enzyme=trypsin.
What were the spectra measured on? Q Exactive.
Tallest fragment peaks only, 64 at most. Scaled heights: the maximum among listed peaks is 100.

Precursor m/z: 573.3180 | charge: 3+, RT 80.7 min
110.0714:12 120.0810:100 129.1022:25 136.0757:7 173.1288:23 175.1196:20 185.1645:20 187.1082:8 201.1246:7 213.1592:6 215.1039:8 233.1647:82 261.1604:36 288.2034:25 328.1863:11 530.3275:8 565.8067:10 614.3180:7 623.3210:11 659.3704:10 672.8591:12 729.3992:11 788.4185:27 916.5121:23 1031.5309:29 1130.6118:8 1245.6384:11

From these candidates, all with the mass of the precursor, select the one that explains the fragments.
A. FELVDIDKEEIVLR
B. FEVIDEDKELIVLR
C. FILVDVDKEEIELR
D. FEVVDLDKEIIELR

The answer is C.

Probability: 99%
Labelled peaks: 120.0810 F immonium; 233.1647 a2; 261.1604 b2; 1031.5309 y8; 788.4185 y6; 288.2034 y2; 916.5121 y7; 175.1196 y1; 185.1645 int(LV-CO); 672.8591 y11 2+; 729.3992 y12 2+; 623.3210 y10 2+; 328.1863 int(LVD); 1245.6384 y10; 659.3704 y5; 565.8067 y9 2+; 530.3275 y4; 215.1039 int(VD); 187.1082 int(VD-CO); 1130.6118 y9; 614.3180 y10-H2O 2+; 213.1592 int(LV)